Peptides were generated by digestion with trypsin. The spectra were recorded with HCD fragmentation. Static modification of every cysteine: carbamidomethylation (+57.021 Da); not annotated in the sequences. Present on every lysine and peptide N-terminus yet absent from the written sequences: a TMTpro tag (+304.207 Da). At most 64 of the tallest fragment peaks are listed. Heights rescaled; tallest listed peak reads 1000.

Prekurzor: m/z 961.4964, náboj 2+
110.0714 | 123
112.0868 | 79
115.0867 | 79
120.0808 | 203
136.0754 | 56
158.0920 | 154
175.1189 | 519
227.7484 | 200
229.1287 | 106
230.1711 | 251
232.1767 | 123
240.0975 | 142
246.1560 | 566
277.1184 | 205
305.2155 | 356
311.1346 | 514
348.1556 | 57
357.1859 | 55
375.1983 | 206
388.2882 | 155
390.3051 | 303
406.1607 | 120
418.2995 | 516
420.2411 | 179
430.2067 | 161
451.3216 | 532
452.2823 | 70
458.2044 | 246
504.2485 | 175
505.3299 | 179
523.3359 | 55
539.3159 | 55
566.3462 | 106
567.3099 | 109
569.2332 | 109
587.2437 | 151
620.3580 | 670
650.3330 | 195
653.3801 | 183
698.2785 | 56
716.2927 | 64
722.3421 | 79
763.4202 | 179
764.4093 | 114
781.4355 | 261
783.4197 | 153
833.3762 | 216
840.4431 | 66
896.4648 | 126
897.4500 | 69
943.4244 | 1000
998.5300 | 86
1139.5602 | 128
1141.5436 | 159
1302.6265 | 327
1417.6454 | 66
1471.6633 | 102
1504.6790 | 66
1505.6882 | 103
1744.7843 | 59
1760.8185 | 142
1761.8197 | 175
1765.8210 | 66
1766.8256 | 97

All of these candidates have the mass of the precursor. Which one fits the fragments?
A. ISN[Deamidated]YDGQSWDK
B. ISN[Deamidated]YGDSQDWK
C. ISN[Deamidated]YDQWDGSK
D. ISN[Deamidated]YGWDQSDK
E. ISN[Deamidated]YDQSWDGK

D; ISN[Deamidated]YGWDQSDK.

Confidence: high
Assignments: 620.3580 [b3] | 451.3216 [y1] | 418.2995 [b1] | 305.2155 [tag ion] | 1302.6265 [y8] | 390.3051 [a1] | 781.4355 [y4] | 653.3801 [y3] | 505.3299 [b2] | 763.4202 [y4-18] | 1141.5436 [b7] | 783.4197 [b4] | 1139.5602 [y7] | 896.4648 [y5] | 764.4093 [y4-17] | 566.3462 [y2] | 1505.6882 [y10 isotope] | 1471.6633 [b10] | 840.4431 [b5] | 1417.6454 [y9] | 1504.6790 [y10] | 136.0754 [immonium Y]